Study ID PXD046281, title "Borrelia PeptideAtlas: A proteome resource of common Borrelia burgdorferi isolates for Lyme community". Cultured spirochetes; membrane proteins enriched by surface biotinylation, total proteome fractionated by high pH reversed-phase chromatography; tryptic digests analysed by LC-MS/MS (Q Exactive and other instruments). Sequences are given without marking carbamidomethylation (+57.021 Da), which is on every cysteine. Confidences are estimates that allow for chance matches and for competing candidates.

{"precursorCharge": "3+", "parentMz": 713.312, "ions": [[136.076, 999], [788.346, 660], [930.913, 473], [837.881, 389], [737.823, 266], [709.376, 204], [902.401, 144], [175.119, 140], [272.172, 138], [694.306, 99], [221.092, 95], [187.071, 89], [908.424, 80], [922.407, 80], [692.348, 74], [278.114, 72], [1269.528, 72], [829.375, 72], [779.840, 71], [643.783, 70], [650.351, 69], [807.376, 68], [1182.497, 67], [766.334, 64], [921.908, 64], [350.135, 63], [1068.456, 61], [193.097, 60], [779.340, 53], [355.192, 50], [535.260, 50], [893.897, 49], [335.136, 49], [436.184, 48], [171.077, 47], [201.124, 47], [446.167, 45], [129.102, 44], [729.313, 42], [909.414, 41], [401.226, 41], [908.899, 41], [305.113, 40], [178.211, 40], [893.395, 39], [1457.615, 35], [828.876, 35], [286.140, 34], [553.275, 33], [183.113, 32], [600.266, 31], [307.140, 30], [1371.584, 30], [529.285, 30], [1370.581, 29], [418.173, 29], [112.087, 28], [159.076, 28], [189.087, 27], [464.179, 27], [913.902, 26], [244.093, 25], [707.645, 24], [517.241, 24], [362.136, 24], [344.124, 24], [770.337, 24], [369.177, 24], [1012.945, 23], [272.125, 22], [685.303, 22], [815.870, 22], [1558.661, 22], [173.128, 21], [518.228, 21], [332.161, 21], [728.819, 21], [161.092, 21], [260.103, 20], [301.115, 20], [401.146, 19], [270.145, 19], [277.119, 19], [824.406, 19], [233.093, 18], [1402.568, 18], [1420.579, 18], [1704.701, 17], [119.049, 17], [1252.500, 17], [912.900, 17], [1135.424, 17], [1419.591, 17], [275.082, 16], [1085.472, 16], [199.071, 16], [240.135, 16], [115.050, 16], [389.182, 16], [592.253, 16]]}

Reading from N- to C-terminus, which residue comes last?
It is arginine (R).

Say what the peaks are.
175.119	y1 +R
709.376	y5
355.192	y5++
824.406	y6 +D
1085.472	y8 +CT
600.266	y9++ +N
643.783	y10++ +S
694.306	y11++ +T
737.823	y12++ +S
788.346	y13++ +T
837.881	y14++ +V
902.401	y15++ +E
930.913	y16++ +G
115.050	b2 +GG
278.114	b3 +Y
335.136	b4 +G
464.179	b5 +E
401.226	y3-NH3
529.285	y4-NH3
692.348	y5-NH3
807.376	y6-NH3
908.424	y7-NH3
1068.456	y8-NH3
1182.497	y9-NH3
1269.528	y10-NH3
1370.581	y11-NH3
685.303	y11-H2O++
1457.615	y12-NH3
728.819	y12-H2O++
729.313	y12-NH3++
1558.661	y13-NH3
779.340	y13-H2O++
779.840	y13-NH3++
828.876	y14-H2O++
829.375	y14-NH3++
893.395	y15-H2O++
893.897	y15-NH3++
921.908	y16-H2O++
922.407	y16-NH3++
260.103	b3-H2O
446.167	b5-H2O
307.140	a4
436.184	a5
707.645	p-NH3+++
159.076	internal GE-CO
161.092	internal TS-CO
171.077	internal TS-H2O
173.128	internal VT-CO
183.113	internal VT-H2O
187.071	internal GE
189.087	internal TS
193.097	internal GY-CO
201.124	internal VT
221.092	internal GY
275.082	internal NC
286.140	internal GEV
350.135	internal YGE
535.260	internal YQSR
112.087	R-NH3 immonium
136.076	Y immonium
909.414	y7-NH3 M+1
1371.584	y11-NH3 M+1

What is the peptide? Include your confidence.
GGYGEVTSTSNCTDYQSRR - 99%

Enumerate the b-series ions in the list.
b2, b3, b4 and b5.

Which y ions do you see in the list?
y1, y5, y6, y8, y9, y10, y11, y12, y13, y14, y15 and y16.

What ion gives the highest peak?
At m/z 136.076: Y immonium, corresponding to the immonium ion of tyrosine.